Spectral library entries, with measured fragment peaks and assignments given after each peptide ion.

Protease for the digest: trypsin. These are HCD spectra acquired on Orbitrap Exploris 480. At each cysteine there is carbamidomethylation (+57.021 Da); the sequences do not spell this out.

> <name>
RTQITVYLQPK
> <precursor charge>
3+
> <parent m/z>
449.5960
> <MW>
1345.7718
101.071(14.9)[Imm-Q] 102.055(6.0) 104.053(6.9) 110.071(5.6) 115.087(15.2)
120.081(15.0) 129.102(47.2)[y(1)-H2O+] 130.087(8.9)[y(1)-NH3+] 136.076(35.5)[Imm-Y] 143.081(5.9)
143.118(11.4) 147.113(16.4)[y(1)+] 169.134(4.1) 171.077(17.2) 171.113(10.8)
171.149(6.2) 173.128(12.2) 175.119(14.2) 182.045(25.0) 185.165(5.6)
187.144(100.0) 197.128(8.0) 199.072(9.3) 199.108(5.1) 199.144(6.0)
200.140(14.2) 201.123(5.4) 215.139(32.8) 217.081(3.8) 219.080(18.4)
222.614(4.7) 226.154(3.8)[y(2)-H2O+] 228.170(6.0) 232.140(24.7) 233.164(4.1)
235.145(5.0) 243.133(5.0) 244.165(31.4)[y(2)+] 246.043(5.5) 247.075(7.5)
249.159(5.7) 263.070(11.6) 263.137(4.1) 274.187(8.7) 291.672(12.5)[b(5)-H2O++]
292.168(5.6) 300.677(15.6)[b(5)++] 327.211(3.9) 344.182(11.6) 354.216(4.9)[y(3)-H2O+]
355.199(7.6)[y(3)-NH3+] 372.229(4.1) 386.215(35.0)[b(3)+] 422.231(19.6) 422.557(3.8)
427.197(4.6) 428.227(13.1) 430.231(6.2) 444.220(30.3) 446.237(4.9)
451.270(6.4) 471.304(8.5)[a(4)+] 478.779(4.2) 483.286(12.4) 485.308(10.0)[y(4)+]
499.298(17.6)[b(4)+] 507.287(40.2) 515.285(15.7) 518.805(20.7) 528.775(5.1)
542.806(62.7) 545.280(3.9) 550.802(20.4) 557.308(21.7) 560.769(5.0)
567.858(5.6) 575.870(4.7) 576.359(5.3) 580.863(10.3) 582.336(15.3)[b(5)-H2O+]
583.331(3.9) 589.867(20.7) 600.348(13.9)[b(5)+] 602.794(9.9) 630.337(8.7)
638.312(8.9) 648.372(26.6)[y(5)+] 668.335(9.2) 671.423(8.9)[a(6)+] 674.341(4.4)
686.346(95.1) 699.411(16.2)[b(6)+] 701.372(11.5) 728.394(5.5) 735.415(4.0)
747.440(14.0)[y(6)+] 753.424(6.8) 768.360(3.8) 802.421(14.1) 848.478(5.5)
Confidence: 99%

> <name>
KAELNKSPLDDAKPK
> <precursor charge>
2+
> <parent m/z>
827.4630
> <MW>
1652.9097
101.107(3.8)[a(1)+] 129.102(48.7)[y(1)-H2O+] 130.087(2.4)[y(1)-NH3+] 147.113(9.9)[y(1)+] 156.753(2.1)
156.865(2.2) 182.130(2.2)[b(2)-H2O+] 197.165(2.6) 200.139(6.4)[b(2)+] 209.127(3.5)
226.155(17.6)[y(2)-H2O+] 244.165(100.0)[y(2)+] 258.111(2.2) 284.170(2.9) 289.187(2.9)
311.170(3.5)[b(3)-H2O+] 316.448(1.8) 329.181(7.8)[b(3)+] 348.783(1.9) 372.260(8.1)[y(3)+]
386.203(3.1) 403.229(5.1) 414.270(3.0)[a(4)+] 433.201(2.0) 442.268(9.3)[b(4)+]
443.299(21.1)[y(4)+] 456.256(8.8) 512.236(2.8)[int. PLDDA] 539.283(7.5)[b(5)-NH3+] 556.310(3.4)[b(5)+]
558.325(15.1)[y(5)+] 573.333(2.0) 587.346(1.9) 599.269(2.4) 606.316(3.8)[b(11)++]
610.297(2.2) 611.308(2.0) 627.846(2.9) 632.830(2.2)[b(12)-H2O++] 633.329(2.8)[b(12)-NH3++]
633.819(2.0) 640.330(8.2)[int. PLDDAK] 641.834(10.7)[b(12)++] 663.383(2.5)[y(12)++] 673.357(2.7)[y(6)+]
684.407(25.2)[b(6)+] 697.375(5.7)[b(13)-NH3++] 698.323(2.5) 699.367(2.4) 700.381(2.3)
705.884(48.8)[b(13)++] 706.526(2.7) 727.356(3.9) 727.892(10.5)[y(13)++] 735.415(11.7)
754.403(12.0)[b(14)++] 762.868(2.9) 763.382(49.4) 763.900(27.9) 771.437(13.8)[b(7)+]
786.422(4.0)[y(7)+] 787.419(4.7) 795.366(2.2) 799.377(2.7) 806.425(3.7)
809.400(9.0) 809.728(2.3) 809.896(10.5) 810.400(16.4) 810.913(2.6)
811.413(3.3) 818.440(39.2) 818.941(65.1)[parent-NH3++] 819.929(13.3) 820.411(2.3)
855.453(2.9) 868.411(3.1) 883.491(21.3)[y(8)+] 916.452(2.1) 952.501(2.2)[y(9)-H2O+]
954.451(2.8) 970.519(31.4)[y(9)+] 981.561(4.2)[b(9)+] 982.583(2.3) 1096.605(15.7)[b(10)+]
1098.606(11.3)[y(10)+] 1099.626(5.3) 1100.604(2.2) 1139.502(2.2) 1194.620(4.0)[b(11)-NH3+]
1198.567(3.8) 1211.628(25.8)[b(11)+] 1212.636(28.6)[b(11)+ iso1] 1265.664(2.4) 1282.664(15.2)[b(12)+]
1325.743(6.5)[y(12)+] 1393.753(4.8)[b(13)-NH3+] 1394.734(2.9) 1410.759(45.6)[b(13)+] 1412.725(12.3)
Confidence: 99%

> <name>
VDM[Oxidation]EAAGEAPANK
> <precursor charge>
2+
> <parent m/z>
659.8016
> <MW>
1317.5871
102.055(5.2)[Imm-E] 110.072(2.9) 115.087(3.2) 120.048(3.6) 127.087(5.8)
129.066(2.9)[int. AG] 129.102(31.1)[y(1)-H2O+] 130.086(6.7)[y(1)-NH3+] 147.113(14.1)[y(1)+] 155.082(4.8)
166.054(3.9) 169.097(8.8)[int. AP] 171.076(4.9) 175.119(4.9) 182.045(8.2)
187.072(3.0)[int. GE] 187.108(6.0)[a(2)+] 199.070(4.7) 201.087(2.8)[int. EA] 215.102(8.5)[b(2)+]
226.119(6.3) 240.133(2.9)[int. APA] 244.129(6.6)[y(2)-NH3+] 244.162(3.8) 249.091(4.8)[int. M[Oxidation]E-CO]
258.108(3.2)[int. AGE] 259.074(3.8)[int. M[Oxidation]E-H2O] 261.155(18.5)[y(2)+] 263.069(26.8)[int. DM[Oxidation]] 277.085(26.7)[int. M[Oxidation]E]
283.141(11.8)[int. PAN] 284.123(3.9) 298.139(5.4)[b(3)-CH4SO+] 330.111(4.0)[int. M[Oxidation]EA-H2O] 332.193(5.3)[y(3)+]
344.130(3.1)[b(3)-H2O+] 348.122(18.0)[int. M[Oxidation]EA] 355.162(4.6)[int. GEAP] 362.138(30.8)[b(3)+] 374.102(3.8)[int. DM[Oxidation]E-H2O]
381.174(2.8) 384.188(7.4) 392.112(21.4)[int. DM[Oxidation]E] 411.238(7.1)[y(4)-H2O+] 412.219(14.3)[y(4)-NH3+]
419.159(2.9)[int. M[Oxidation]EAA] 429.245(95.7)[y(4)+] 463.145(21.2)[int. DM[Oxidation]EA] 473.165(3.1)[b(4)-H2O+] 480.211(3.0)
491.181(14.8)[b(4)+] 498.220(8.9)[b(5)-CH4SO+] 500.282(35.0)[y(5)+] 516.176(3.1) 517.189(4.6)
520.755(7.6)[y(11)-CH4SO++] 531.230(3.5) 531.323(14.9) 534.187(14.0) 534.744(5.5)
544.220(3.4) 552.755(12.7)[y(11)++] 562.212(14.0)[b(5)+] 569.258(10.4)[b(6)-CH4SO+] 578.288(12.2)
595.326(9.0) 605.245(3.4) 605.757(3.3) 610.278(6.5)[y(12)++] 614.363(3.1)
618.795(10.7) 619.289(3.7) 627.332(19.3) 627.802(28.3)[parent-CH4SO++] 629.330(10.2)[y(6)+]
633.257(9.1)[b(6)+] 641.299(3.6) 642.297(7.1) 643.289(3.3) 650.303(4.0)
650.801(8.2)[parent-H2O++] 651.310(8.9) 686.346(87.7)[y(7)+] 690.266(3.0)[b(7)+] 739.365(3.8)[y(8)-H2O+]
755.328(4.6) 757.383(100.0)[y(8)+] 791.294(3.6) 819.325(3.6)[b(8)+] 826.364(3.8)
828.420(71.9)[y(9)+] 890.362(7.6)[b(9)+] 911.417(3.3) 939.456(6.5)[y(10)-H2O+] 957.462(46.1)[y(10)+]
1040.496(3.8)[y(11)-CH4SO+] 1104.504(6.8)[y(11)+] 1156.534(3.1) 1219.536(6.9)[y(12)+] 1220.505(2.9)
Confidence: 99%

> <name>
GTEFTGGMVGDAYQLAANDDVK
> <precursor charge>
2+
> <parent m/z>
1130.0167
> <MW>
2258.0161
102.055(3.3)[Imm-E] 120.080(3.3)[Imm-F] 129.102(3.5)[y(1)-H2O+] 141.066(5.6)[b(2)-H2O+] 147.112(6.5)[y(1)+]
153.297(3.9) 159.076(7.8)[b(2)+] 246.181(9.7)[y(2)+] 249.124(5.3)[int. FT] 270.108(15.2)[b(3)-H2O+]
288.118(11.0)[b(3)+] 347.134(4.2) 360.155(3.3)[int. TEF-H2O] 361.212(4.2)[y(3)+] 371.159(3.2)
378.165(3.6)[int. TEF] 389.172(3.2) 407.192(3.9)[a(4)+] 417.177(4.4)[b(4)-H2O+] 418.208(3.3)
435.188(5.0)[b(4)+] 446.203(6.0) 473.199(4.0) 474.197(6.2) 476.237(8.5)[y(4)+]
490.229(2.7) 491.213(2.7) 500.213(3.6) 508.241(3.4)[a(5)+] 518.225(8.8)[b(5)-H2O+]
536.233(9.0)[b(5)+] 565.274(2.8) 574.253(3.1) 575.247(9.5)[b(6)-H2O+] 586.255(2.7)
590.277(21.2)[y(5)+] 593.261(5.4)[b(6)+] 605.249(3.4) 614.263(3.2) 623.257(3.1)
632.267(7.9)[b(7)-H2O+] 650.282(5.7)[b(7)+] 661.315(40.1)[y(6)+] 687.309(3.5) 688.291(2.9)
704.321(4.2) 705.317(8.3) 715.318(3.1)[y(7)-NH3+] 719.302(2.9) 732.351(40.5)[y(7)+]
745.297(4.4) 763.306(17.0)[b(8)-H2O+] 765.334(2.9) 781.317(12.9)[b(8)+] 804.386(2.9)
818.367(3.3) 844.373(4.6) 845.437(23.9)[y(8)+] 852.383(4.6) 862.375(17.3)[b(9)-H2O+]
880.385(10.9)[b(9)+] 881.400(2.9) 955.479(2.8)[y(9)-H2O+] 956.471(8.6)[y(9)-NH3+] 973.492(20.4)[y(9)+]
986.464(2.9)[y(19)++] 998.456(2.9) 999.416(5.6) 1000.435(3.1) 1016.444(6.9)
1052.444(2.9)[b(11)+] 1077.487(2.9) 1084.516(3.1) 1094.506(3.8) 1095.484(4.4)[a(12)+]
1101.535(2.8) 1105.472(3.9)[b(12)-H2O+] 1111.528(5.5) 1112.508(12.9) 1113.495(4.4)
1121.030(5.8) 1121.516(7.7)[parent-NH3++] 1123.474(3.9)[b(12)+] 1136.556(21.9)[y(10)+] 1207.598(20.1)[y(11)+]
1233.548(2.9) 1268.531(2.7)[b(13)-H2O+] 1322.622(15.2)[y(12)+] 1362.611(5.5)[y(13)-NH3+] 1379.643(100.0)[y(13)+]
1381.606(7.2) 1478.714(43.3)[y(14)+] 1527.698(3.0)[b(15)+] 1598.715(2.8)[b(16)+] 1609.747(10.9)[y(15)+]
1666.777(17.3)[y(16)+] 1723.807(33.6)[y(17)+] 1724.775(20.3) 1725.714(4.4) 1824.837(15.7)[y(18)+]
Confidence: 99%